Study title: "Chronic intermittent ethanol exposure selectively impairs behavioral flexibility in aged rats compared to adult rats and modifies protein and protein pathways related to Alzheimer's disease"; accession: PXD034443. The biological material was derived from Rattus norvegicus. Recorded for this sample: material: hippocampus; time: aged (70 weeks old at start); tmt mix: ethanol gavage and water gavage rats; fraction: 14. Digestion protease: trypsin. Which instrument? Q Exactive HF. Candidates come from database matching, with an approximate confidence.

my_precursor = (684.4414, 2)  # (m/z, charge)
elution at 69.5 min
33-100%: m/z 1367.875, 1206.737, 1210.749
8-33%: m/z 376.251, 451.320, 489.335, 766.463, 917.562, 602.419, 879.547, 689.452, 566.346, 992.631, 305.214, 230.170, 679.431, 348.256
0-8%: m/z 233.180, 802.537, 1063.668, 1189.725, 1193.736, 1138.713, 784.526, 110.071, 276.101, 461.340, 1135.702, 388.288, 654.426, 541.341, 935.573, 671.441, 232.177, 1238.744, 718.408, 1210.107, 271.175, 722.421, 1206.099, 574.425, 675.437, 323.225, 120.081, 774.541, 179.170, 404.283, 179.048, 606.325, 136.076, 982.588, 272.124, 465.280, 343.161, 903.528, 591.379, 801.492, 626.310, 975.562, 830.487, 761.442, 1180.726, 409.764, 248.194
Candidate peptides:
- [TMTpro]-AILSLDK[TMTpro], 0.99
Molecular formula: C50[13C]14H112N10[15N]4O17 | Theoretical neutral mass: 1366.8681 Da | Explained intensity: 57% | Backbone bonds with an ion: 6 of 6 | Source protein: Solute carrier family 23 member 2 (Slc23a2, Q9WTW8) | Residues: 177-183 | Species: Rattus norvegicus | Neutral mass: 1366.868 Da | Order not shown by the fragments: none
Annotated peaks:
intact tag	305.214
a1	348.256
b1	376.251
y1	451.320
a2	461.340
b2	489.335
y2	566.346
a3	574.425
b3	602.419
b4-H2O	671.441
p-H2O 2+	675.437
y3	679.431
b4	689.452
y4	766.463
a5	774.541
b5-H2O	784.526
b5	802.537
y5	879.547
b6	917.562
y6	992.631
p	1367.875